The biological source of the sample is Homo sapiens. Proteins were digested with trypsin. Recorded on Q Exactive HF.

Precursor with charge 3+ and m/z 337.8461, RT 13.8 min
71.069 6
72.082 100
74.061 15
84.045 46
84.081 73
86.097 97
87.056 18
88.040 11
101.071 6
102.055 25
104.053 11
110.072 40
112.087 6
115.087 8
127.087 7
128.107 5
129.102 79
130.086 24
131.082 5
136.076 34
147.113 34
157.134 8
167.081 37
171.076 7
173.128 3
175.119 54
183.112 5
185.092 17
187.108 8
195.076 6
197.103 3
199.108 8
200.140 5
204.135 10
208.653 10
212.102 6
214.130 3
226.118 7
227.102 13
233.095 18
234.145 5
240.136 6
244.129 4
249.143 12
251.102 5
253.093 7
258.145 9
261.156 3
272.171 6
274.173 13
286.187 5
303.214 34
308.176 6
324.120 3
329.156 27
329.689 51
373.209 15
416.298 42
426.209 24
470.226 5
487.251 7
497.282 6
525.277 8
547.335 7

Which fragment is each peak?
{"72.082": "imm(V)", "74.061": "y1(2+)", "84.045": "imm(E-H2O)", "84.081": "imm(K-NH3)", "87.056": "imm(N)", "88.040": "imm(D)", "102.055": "imm(E)", "112.087": "imm(R-NH3)", "129.102": "y1-H2O", "130.086": "y1-NH3", "147.113": "y1", "187.108": "y3(2+)", "197.103": "b2-NH3", "214.130": "b2", "244.129": "y4(2+)", "258.145": "y2-H2O", "329.156": "b3", "373.209": "y3", "426.209": "b4", "470.226": "y4-NH3", "487.251": "y4", "497.282": "a5", "525.277": "b5"}

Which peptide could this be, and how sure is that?
GRDPVNPEK
Match confidence: 0.99